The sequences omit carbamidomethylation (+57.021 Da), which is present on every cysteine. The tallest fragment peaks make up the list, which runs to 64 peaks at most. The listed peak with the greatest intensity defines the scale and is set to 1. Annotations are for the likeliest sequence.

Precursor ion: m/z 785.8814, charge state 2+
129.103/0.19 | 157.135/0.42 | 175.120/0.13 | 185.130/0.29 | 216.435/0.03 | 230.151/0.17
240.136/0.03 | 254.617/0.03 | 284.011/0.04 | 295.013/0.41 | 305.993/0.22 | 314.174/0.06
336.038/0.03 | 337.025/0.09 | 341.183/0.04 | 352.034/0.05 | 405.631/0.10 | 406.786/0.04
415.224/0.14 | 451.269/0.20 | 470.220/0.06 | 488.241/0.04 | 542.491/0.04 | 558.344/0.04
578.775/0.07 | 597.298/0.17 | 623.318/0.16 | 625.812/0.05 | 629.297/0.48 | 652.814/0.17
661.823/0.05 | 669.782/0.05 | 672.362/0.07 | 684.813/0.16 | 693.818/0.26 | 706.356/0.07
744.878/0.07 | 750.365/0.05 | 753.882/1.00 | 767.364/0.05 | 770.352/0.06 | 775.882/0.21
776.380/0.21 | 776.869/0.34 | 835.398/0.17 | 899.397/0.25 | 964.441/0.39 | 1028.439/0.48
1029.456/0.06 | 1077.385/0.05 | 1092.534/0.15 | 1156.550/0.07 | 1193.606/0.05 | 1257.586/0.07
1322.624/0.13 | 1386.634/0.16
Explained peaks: a2 at 157.135; y1 at 175.120; b2 at 185.130; int TK at 230.151; b3 at 314.174; b4 at 415.224; y3 at 451.269; int ETKE at 488.241; y9(2+) at 578.775; y10-CH4SO(2+) at 597.298; y5 at 623.318; y10(2+) at 629.297; y11-CH4SO(2+) at 661.823; b6 at 672.362; y11-H2O(2+) at 684.813; y11(2+) at 693.818; y6-CH4SO at 706.356; y12(2+) at 750.365; parent-CH4SO(2+) at 753.882; y6 at 770.352; parent-H2O(2+) at 776.869; y7-CH4SO at 835.398; y7 at 899.397; y8-CH4SO at 964.441; y8 at 1028.439; y9-CH4SO at 1092.534; y9 at 1156.550; y10 at 1257.586; y11-CH4SO at 1322.624; y11 at 1386.634
Putative peptide: AIETKEEM(+15.99)GDYIR - 0.99
Modifications: oxidation on M8; Mass error: +8.8 ppm; Explained intensity: 72%; From protein: Coiled-coil domain-containing protein 93 (CCDC93, Q567U6); Species: Homo sapiens; Stretches of unproven order: G9-D10, Y11-I12

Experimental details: Source species: Homo sapiens. The peptides result from digestion with trypsin. Fragmentation | HCD.